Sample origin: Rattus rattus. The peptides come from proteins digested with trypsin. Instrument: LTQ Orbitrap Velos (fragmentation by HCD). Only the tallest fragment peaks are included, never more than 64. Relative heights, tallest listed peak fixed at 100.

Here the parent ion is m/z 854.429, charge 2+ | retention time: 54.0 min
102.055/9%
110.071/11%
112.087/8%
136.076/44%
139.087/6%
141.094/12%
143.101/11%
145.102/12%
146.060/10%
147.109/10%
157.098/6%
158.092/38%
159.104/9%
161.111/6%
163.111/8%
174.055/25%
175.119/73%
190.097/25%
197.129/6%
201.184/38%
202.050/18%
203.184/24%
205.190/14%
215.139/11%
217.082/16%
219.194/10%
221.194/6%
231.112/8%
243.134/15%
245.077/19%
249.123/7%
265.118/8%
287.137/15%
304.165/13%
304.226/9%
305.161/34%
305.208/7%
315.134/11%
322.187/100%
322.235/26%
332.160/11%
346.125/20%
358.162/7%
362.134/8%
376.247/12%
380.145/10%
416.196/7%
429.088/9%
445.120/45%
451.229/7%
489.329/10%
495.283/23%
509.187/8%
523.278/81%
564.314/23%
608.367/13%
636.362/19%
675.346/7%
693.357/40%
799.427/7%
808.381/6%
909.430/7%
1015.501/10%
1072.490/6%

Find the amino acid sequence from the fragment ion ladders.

The precursor ion (m/z 854.429, charge 2+) has a neutral mass of 1706.843 Da.

The y series goes from the C-terminus, and its starting value is water plus a proton (19.018):
y1 175.119: +156.101 = R
y2 322.187: +147.068 = F
y3 451.229: +129.042 = E
y4 564.314: +113.085 = L/I
y5 693.357: +129.043 = E
y6 808.381: +115.024 = D
y7 909.430: +101.049 = T
y8 1072.490: +163.060 = Y
Delta (MH+ - last y): 635.36 = residues left unassigned

The b-ion series, read from the N-terminus, with a start of 1.007 (one proton):
b 523.278: +522.271 = perhaps A + M(+15.99), or M + S, after taking off the terminal +304.21 (order unknown)
b 636.362: +113.084 = L/I
b 799.427: +163.065 = Y
b 1015.501: +216.074 = perhaps D + T, or E + S (order unknown)

Sequence with mass gaps: <gap 522.271>LYTDELEFR. Leu and Ile weigh the same, so both are written L.

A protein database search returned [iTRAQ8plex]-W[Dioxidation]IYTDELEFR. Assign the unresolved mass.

[iTRAQ8plex]-W[Dioxidation] accounts for the 522.271 gap (calc. 522.275).
Total: 1706.846 Da calculated, 1706.843 Da from the precursor.

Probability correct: 90%
Annotation:
- immonium E, 102.055
- immonium R-NH3, 112.087
- immonium Y, 136.076
- y1-NH3, 158.092
- y1, 175.119
- EL-CO internal, 215.139
- TD internal, 217.082
- EL internal, 243.134
- DE internal, 245.077
- YT internal, 265.118
- y2-NH3, 305.161
- cleaved tag, 305.208
- y2, 322.187
- TDE internal, 346.125
- DEL internal, 358.162
- YTD-H2O internal, 362.134
- YTD internal, 380.145
- y3, 451.229
- a1, 495.283
- YTDE internal, 509.187
- b1, 523.278
- y4, 564.314
- a2, 608.367
- b2, 636.362
- y5-H2O, 675.346
- y5, 693.357
- b3, 799.427
- y6, 808.381
- y7, 909.430
- b5, 1015.501
- y8, 1072.490